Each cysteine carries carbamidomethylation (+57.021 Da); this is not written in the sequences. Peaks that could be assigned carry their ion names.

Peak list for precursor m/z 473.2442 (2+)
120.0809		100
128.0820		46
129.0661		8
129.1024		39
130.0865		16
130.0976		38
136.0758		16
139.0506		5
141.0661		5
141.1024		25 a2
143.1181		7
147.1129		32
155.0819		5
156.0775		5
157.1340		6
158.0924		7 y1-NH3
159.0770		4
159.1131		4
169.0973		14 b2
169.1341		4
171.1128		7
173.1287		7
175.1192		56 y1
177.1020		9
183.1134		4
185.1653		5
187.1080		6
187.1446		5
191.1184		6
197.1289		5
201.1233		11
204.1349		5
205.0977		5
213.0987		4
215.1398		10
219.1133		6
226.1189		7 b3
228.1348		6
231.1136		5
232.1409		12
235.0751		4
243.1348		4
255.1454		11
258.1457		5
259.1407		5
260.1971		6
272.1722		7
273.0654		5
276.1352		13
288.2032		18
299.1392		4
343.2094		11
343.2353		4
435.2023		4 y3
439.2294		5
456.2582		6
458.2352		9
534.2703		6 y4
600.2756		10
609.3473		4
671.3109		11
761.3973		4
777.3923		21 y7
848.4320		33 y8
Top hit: PAGSVVMER
Conf.: very strong
Chemical formula: C39H68N12O13S
Share of listed intensity explained: 22%
Source protein: Pyridoxal kinase (PDXK, O00764)
Position in protein: 210-218
Termini: one end was not made by the enzyme

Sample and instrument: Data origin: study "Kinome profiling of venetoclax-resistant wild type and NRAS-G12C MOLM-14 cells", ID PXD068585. Organism(s): Homo sapiens. The sample: strain: MOLM-14; material: cells; genotype: NRAS G12C; extract: multiplexed kinase inhibitor bead enrichment. The sample was digested using trypsin. Instrument: Q Exactive HF (fragmentation by HCD).